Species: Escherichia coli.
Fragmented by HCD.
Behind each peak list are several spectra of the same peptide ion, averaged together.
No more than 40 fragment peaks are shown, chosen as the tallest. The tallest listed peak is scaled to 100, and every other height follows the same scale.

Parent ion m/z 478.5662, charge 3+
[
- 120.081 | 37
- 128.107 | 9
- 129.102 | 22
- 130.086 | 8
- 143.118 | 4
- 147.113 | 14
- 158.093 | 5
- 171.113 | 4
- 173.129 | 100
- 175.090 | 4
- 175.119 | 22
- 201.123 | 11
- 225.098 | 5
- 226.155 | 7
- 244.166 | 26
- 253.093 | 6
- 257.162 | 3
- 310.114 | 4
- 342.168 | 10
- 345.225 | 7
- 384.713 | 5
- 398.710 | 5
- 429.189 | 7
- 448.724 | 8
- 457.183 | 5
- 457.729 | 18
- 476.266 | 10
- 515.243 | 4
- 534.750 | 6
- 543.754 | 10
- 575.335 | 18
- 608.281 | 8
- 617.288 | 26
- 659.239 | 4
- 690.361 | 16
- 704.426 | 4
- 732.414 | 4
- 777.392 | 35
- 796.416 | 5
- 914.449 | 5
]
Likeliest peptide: SIFGDHSDVMAVR - very high
Mods: none; Monoisotopic mass: 1432.6769 Da; Bond coverage: 10 of 12; Protein: Probable pyruvate-flavodoxin oxidoreductase (ydbK, P52647); Taxon: Escherichia coli
Peak labels:
175.119 y1
345.225 y3
476.266 y4
575.335 y5
690.361 y6
777.392 y7
914.449 y8
457.729 y8^2
515.243 y9^2
543.754 y10^2
617.288 y11^2
201.123 b2
158.093 y1-17
257.162 y2-17
448.724 y8-18^2
534.750 y10-18^2
608.281 y11-18^2
173.129 a2
143.118 AV-28 internal
171.113 AV internal
225.098 HS internal
253.093 DH internal
310.114 GDH internal
457.183 FGDH internal
120.081 imm F